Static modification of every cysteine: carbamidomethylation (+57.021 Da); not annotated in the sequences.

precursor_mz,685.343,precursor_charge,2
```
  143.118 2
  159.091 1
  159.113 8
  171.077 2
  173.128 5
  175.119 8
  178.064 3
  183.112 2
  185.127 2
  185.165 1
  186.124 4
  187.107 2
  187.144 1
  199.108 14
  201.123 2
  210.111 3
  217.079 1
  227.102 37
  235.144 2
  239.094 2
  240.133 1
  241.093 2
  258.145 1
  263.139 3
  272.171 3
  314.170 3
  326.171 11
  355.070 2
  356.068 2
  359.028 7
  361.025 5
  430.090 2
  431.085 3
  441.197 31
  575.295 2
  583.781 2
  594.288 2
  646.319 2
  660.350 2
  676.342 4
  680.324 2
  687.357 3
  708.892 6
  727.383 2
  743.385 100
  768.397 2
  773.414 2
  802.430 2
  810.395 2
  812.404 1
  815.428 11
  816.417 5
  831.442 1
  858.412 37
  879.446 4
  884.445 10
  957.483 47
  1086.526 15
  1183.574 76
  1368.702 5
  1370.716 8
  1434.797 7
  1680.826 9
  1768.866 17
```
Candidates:
1. SVPEVDPAATMPR - 99%
Chemical formula: C58H96N16O20S
Theoretical neutral mass: 1368.6708 Da
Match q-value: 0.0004
Organism: Homo sapiens
Measured neutral mass: 1368.671 Da
Marked peaks: 175.119 y1 | 272.171 y2 | 575.295 y5 | 743.385 y7 | 858.412 y8 | 957.483 y9 | 1086.526 y10 | 1183.574 y11 | 187.107 b2 | 583.781 y11-NH3 2+ | 159.113 a2 | 676.342 prec-H2O 2+ | 199.108 int PE-CO | 227.102 int PE | 240.133 int PAA | 326.171 int VPE | 441.197 int PEVD

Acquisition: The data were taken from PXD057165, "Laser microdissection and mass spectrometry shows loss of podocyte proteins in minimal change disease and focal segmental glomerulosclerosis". Sample from Homo sapiens. Sample details: material: kidney glomeruli (laser-microdissected, FFPE biopsy); clinical group: membranous nephropathy. enzyme=trypsin. Mass spectrometer: Q Exactive.